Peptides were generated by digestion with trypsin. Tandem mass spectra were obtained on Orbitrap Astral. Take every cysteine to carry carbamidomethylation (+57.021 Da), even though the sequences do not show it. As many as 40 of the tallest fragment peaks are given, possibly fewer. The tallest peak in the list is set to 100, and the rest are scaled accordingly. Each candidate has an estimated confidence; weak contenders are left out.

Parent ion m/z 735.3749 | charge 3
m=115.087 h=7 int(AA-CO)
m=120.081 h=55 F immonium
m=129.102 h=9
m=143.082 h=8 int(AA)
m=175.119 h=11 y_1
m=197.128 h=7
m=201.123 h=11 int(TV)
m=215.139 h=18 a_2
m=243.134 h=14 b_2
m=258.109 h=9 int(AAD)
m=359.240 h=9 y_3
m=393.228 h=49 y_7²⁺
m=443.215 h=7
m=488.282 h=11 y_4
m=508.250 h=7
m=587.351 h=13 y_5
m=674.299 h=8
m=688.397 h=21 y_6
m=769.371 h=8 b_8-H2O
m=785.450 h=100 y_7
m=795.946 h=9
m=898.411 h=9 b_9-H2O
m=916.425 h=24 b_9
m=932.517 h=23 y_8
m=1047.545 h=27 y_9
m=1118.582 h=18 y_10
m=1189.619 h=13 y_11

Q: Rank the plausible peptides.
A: {"ELVGTDATEVAADFPTVEALR": 0.99}